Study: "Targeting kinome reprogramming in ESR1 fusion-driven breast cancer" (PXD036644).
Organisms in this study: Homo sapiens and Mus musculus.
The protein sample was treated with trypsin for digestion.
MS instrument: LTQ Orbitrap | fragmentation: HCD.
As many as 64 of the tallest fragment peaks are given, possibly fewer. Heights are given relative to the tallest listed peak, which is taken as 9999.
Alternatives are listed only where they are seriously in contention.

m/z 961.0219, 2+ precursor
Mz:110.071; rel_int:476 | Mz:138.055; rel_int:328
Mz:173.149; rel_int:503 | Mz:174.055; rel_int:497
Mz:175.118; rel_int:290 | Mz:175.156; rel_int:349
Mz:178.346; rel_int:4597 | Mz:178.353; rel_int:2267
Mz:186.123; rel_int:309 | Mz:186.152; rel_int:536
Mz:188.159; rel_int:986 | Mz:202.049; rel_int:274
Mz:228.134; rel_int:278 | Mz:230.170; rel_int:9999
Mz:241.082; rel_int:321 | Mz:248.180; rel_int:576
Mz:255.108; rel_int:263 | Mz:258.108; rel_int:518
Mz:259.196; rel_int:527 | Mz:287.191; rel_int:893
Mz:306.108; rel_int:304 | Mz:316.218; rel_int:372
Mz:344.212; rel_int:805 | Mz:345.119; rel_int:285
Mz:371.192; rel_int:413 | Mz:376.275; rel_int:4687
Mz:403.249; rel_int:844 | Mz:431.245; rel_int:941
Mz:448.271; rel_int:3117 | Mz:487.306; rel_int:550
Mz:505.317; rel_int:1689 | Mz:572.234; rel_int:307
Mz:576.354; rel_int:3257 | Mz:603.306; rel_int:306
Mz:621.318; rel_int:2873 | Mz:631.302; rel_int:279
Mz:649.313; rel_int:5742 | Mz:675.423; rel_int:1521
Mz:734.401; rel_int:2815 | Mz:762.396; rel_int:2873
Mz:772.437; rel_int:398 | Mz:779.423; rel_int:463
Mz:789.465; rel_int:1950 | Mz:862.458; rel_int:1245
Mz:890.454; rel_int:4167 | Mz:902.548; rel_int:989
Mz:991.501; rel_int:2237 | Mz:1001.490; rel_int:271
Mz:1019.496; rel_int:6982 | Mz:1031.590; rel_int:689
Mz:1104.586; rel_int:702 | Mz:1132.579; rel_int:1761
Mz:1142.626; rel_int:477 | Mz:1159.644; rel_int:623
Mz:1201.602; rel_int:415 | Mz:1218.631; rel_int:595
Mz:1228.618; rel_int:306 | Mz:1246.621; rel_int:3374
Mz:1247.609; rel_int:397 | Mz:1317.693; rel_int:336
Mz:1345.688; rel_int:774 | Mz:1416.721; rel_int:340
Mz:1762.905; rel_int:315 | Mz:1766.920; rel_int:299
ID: (+229.16)-GGSW(+31.99)IQEINVAEK(+229.16)
How sure: probable
Not ruled out: none found
Chemical formula: C79[13C]8H139N19[15N]2O27
Source protein: DNA-dependent protein kinase catalytic subunit (PRKDC, P78527)
Order not shown by the fragments: none
Assigned peaks:
internal IN: 228.134
cleaved tag: 230.170
internal QE: 258.108
a1: 259.196
b1: 287.191
internal SW(+31.99): 306.108
a2: 316.218
b2: 344.212
internal IQE: 371.192
y1: 376.275
a3: 403.249
b3: 431.245
y2-H2O: 487.306
y2: 505.317
y3: 576.354
a4: 621.318
b4-H2O: 631.302
b4: 649.313
y4: 675.423
a5: 734.401
b5: 762.396
y5-NH3: 772.437
y5: 789.465
a6: 862.458
b6: 890.454
y6: 902.548
a7: 991.501
b7-H2O: 1001.490
b7: 1019.496
y7: 1031.590
a8: 1104.586
b8: 1132.579
y8-NH3: 1142.626
y8: 1159.644
a9: 1218.631
b9-H2O: 1228.618
b9: 1246.621
a10: 1317.693
b10: 1345.688
b11: 1416.721